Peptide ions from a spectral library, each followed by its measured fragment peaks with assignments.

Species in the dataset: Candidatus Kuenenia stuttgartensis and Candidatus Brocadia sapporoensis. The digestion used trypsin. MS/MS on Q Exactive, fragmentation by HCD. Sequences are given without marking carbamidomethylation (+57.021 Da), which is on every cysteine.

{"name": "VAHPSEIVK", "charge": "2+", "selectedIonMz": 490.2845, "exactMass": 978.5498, "msms": {"70.066": [9, "immonium P"], "72.082": [52, "immonium V"], "72.207": 3, "72.575": 4, "72.579": 5, "84.082": [49, "immonium K-NH3"], "85.012": 3, "86.097": [47, "immonium L/I"], "101.109": [5, "immonium K"], "102.056": [3, "immonium E"], "110.072": [100, "immonium H"], "120.082": 3, "129.103": [59, "y1-H2O"], "130.087": [28, "y1-NH3"], "136.077": 4, "138.067": 6, "143.119": [11, "a2"], "147.113": [63, "y1"], "166.062": 3, "171.114": [4, "b2"], "175.121": 4, "181.110": [3, "int AH-CO"], "185.093": [4, "int PS"], "185.165": 7, "192.079": 4, "201.124": 10, "209.104": [13, "int AH"], "228.172": [2, "y2-H2O"], "229.119": 49, "235.120": [7, "int HP"], "242.188": 6, "243.190": 7, "246.183": [9, "y2"], "248.162": 4, "260.198": 48, "261.201": 56, "290.161": [8, "b3-H2O"], "296.127": [4, "int PSE-H2O"], "308.173": [33, "b3"], "314.136": [18, "int PSE"], "336.701": [3, "y6++"], "343.208": 4, "359.267": [4, "y3"], "371.234": 4, "372.234": 10, "390.245": 7, "396.228": [3, "y7-H2O++"], "399.225": 9, "405.231": [11, "b4"], "427.221": [21, "int PSEI"], "482.262": 5, "498.294": 3, "508.282": 2, "526.290": [6, "int PSEIV"], "564.280": 4, "575.340": [4, "y5"], "603.290": [2, "b6-H2O"], "621.302": [6, "b6"], "649.357": 2, "672.395": [34, "y6"], "734.384": [8, "b7"], "778.399": 3, "849.434": 4, "850.432": 4}}
Confidence: 99%

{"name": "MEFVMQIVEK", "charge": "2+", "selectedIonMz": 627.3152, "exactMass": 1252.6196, "msms": {"120.081": [69, "immonium F"], "129.066": 6, "129.102": [61, "y1-H2O"], "130.086": [21, "y1-NH3"], "136.076": 15, "140.070": 7, "143.118": 8, "147.113": [37, "y1"], "155.118": 10, "170.063": 19, "175.119": 14, "185.164": 7, "187.144": 26, "188.074": 66, "197.128": 9, "201.123": 9, "203.121": 10, "213.159": 8, "214.154": 8, "215.139": 14, "219.149": 32, "224.066": 8, "226.154": 10, "229.118": 9, "233.095": [88, "a2"], "240.134": 9, "242.076": 24, "242.149": 9, "244.165": 47, "247.143": 19, "249.123": 12, "258.144": [22, "y2-H2O"], "260.106": 47, "261.090": [100, "b2"], "276.155": [19, "y2"], "277.118": 8, "309.155": 8, "310.212": 13, "327.165": 17, "328.222": 8, "337.150": 8, "355.160": 10, "357.249": 11, "359.174": [27, "int VMQ"], "373.190": [31, "int MQI"], "375.223": [24, "y3"], "383.155": 7, "408.158": [21, "b3"], "441.306": 12, "472.258": [13, "int VMQI"], "488.307": [17, "y4"], "506.242": [10, "int FVMQ"], "579.276": 8, "599.361": 9, "616.365": [10, "y5"], "619.326": 7, "684.464": 7, "740.374": 6, "747.405": [42, "y6"], "797.547": 9, "811.411": 10, "846.473": [16, "y7"], "932.439": 8, "993.542": [18, "y8"]}}
Confidence: 99%

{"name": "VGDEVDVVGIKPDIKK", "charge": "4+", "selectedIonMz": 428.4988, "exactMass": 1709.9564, "msms": {"120.081": 15, "127.051": 8, "129.103": [100, "a2"], "130.087": [17, "y1-NH3"], "133.044": 4, "136.076": 14, "143.119": 12, "147.113": [25, "y1"], "157.098": [4, "b2"], "169.098": 4, "171.150": 8, "173.056": [8, "int GD"], "175.120": 3, "187.108": [12, "int VD-CO"], "213.088": [12, "int PD"], "215.104": [8, "int VD"], "217.083": [4, "int DE-CO"], "229.118": [3, "int EV"], "240.172": 5, "242.187": [11, "int IK"], "245.078": [10, "int DE"], "258.182": [22, "y2-NH3"], "272.125": [12, "b3"], "275.209": [9, "y2"], "302.099": [10, "int GDE"], "314.173": [3, "int VDV"], "315.205": 3, "320.649": 14, "326.137": [3, "int DEV-H2O"], "326.175": [14, "int PDI"], "340.141": 4, "341.186": [3, "int KPD"], "344.147": [5, "int DEV"], "355.161": 4, "358.152": 9, "359.231": 8, "364.738": [7, "y6++"], "365.687": 8, "371.193": [3, "int DVVG"], "373.173": [6, "a4"], "383.156": [4, "b4-H2O"], "388.293": [11, "y3"], "401.168": [16, "b4"], "422.229": 3, "440.288": 3, "449.791": [17, "y8++"], "454.270": [13, "int IKPD"], "455.213": 4, "476.194": 3, "478.277": 6, "499.326": [10, "y9++"], "500.245": 4, "505.221": 5, "511.291": 4, "516.195": 6, "582.365": [6, "y5-H2O"], "593.307": 6, "600.375": [28, "y5"], "610.358": 4, "615.264": [12, "b6"], "728.469": [9, "y6"], "730.365": 5, "752.467": 4, "898.578": [5, "y8"]}}
Confidence: 99%

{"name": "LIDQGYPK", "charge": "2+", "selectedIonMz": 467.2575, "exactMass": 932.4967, "msms": {"69.071": 2, "70.066": [6, "immonium P"], "72.009": 1, "72.082": 3, "84.045": [1, "immonium Q-NH3"], "84.082": [5, "immonium K-NH3"], "86.097": [100, "immonium L/I"], "101.072": [2, "immonium Q"], "101.108": [1, "immonium K"], "104.054": 1, "110.072": 2, "129.103": [7, "y1-H2O"], "130.087": [2, "y1-NH3"], "133.061": 2, "136.076": [3, "immonium Y"], "147.113": [5, "y1"], "199.181": [41, "a2"], "226.156": [7, "y2-H2O"], "227.067": 1, "227.177": [4, "b2"], "234.147": 1, "244.094": [8, "int DQ"], "244.166": [41, "y2"], "284.088": 1, "301.115": [14, "int DQG"], "349.151": [1, "int QGY"], "407.231": [2, "y3"], "436.185": 3, "464.179": [1, "int DQGY"], "464.251": [3, "y4"], "575.285": [3, "y5-NH3"], "592.313": [4, "y5"], "707.339": [11, "y6"], "820.424": [2, "y7"]}}
Confidence: 99%

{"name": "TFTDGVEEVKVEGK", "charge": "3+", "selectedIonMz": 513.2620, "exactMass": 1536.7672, "msms": {"120.081": [39, "immonium F"], "129.066": 5, "129.102": [54, "y1-H2O"], "130.086": [10, "y1-NH3"], "132.081": 3, "136.075": 13, "143.118": 8, "147.112": [14, "y1"], "157.097": [7, "int GV"], "158.096": 6, "171.076": 6, "171.112": 3, "173.055": [3, "int DG"], "173.092": 3, "173.128": 3, "175.119": 6, "176.107": 15, "177.102": 8, "186.123": [6, "y2-H2O"], "189.087": [6, "int TD-CO"], "201.123": [4, "int VE-CO"], "203.117": 3, "204.134": [21, "y2"], "217.081": [15, "int TD"], "221.128": [100, "a2"], "226.118": 4, "228.170": [5, "int VK"], "229.118": [3, "int VE"], "244.129": 4, "249.123": [12, "b2"], "254.113": 3, "256.092": [3, "int TDG-H2O"], "259.092": [6, "int EE"], "260.196": 3, "272.123": [6, "int DGV"], "274.103": [25, "int TDG"], "305.668": 5, "312.177": 11, "315.165": [8, "y3-H2O"], "327.165": 8, "333.176": [7, "y3"], "345.176": 7, "357.212": [5, "int EVK"], "358.160": [5, "int VEE"], "361.244": 4, "432.244": [14, "y4"], "432.281": 4, "456.280": [3, "int EVKV"], "484.225": 3, "537.294": [3, "y10++"], "560.339": [11, "y5"], "567.312": 4, "585.323": 6, "599.296": 3, "610.330": 4, "617.306": 6, "659.407": [9, "y6"], "719.428": 4, "788.449": [8, "y7"], "816.480": 6, "817.484": 7, "899.481": [5, "y8-H2O"], "917.492": [16, "y8"], "1073.582": [4, "y10"]}}
Confidence: 99%